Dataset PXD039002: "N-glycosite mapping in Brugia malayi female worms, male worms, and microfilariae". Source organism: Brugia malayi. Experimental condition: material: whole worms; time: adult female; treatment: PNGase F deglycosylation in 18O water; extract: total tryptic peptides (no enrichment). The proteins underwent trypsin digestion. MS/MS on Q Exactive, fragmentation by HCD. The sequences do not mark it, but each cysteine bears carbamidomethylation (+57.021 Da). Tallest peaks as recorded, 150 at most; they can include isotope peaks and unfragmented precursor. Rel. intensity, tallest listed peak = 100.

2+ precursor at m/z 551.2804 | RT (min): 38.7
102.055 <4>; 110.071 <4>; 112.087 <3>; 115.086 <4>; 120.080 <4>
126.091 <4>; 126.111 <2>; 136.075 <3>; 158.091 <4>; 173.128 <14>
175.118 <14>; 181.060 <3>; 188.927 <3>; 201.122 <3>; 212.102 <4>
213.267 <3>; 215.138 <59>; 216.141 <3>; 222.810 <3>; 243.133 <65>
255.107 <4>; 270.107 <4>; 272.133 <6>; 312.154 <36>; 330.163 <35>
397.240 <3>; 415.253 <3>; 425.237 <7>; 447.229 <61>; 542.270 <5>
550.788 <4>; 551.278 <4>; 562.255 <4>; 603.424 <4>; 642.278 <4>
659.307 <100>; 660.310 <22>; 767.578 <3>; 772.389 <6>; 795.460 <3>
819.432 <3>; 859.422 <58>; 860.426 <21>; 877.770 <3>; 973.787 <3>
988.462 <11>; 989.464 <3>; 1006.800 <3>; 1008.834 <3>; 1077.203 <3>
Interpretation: IESLPDGTNR - 99%
PTMs: none
Elemental formula: C45H76N14O18
Theoretical neutral mass: 1100.5462 Da
Error: +0.0 ppm
Bond coverage: 7 of 9
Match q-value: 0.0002
Order not shown by the fragments: G7-N9
Annotation:
102.055	Imm-E
112.087	Imm-R-NH3
158.091	y1-NH3
173.128	int. SL-CO
175.118	y1
201.122	int. SL
215.138	a2
216.141	a2 iso1
243.133	b2
270.107	int. PDG
272.133	y2-NH3
312.154	b3-H2O
330.163	b3
425.237	b4-H2O
447.229	y4
542.270	p-H2O²⁺
551.278	p²⁺
562.255	y5
642.278	y6-NH3
659.307	y6
660.310	y6 iso1
772.389	y7
859.422	y8
860.426	y8 iso1
988.462	y9
989.464	y9 iso1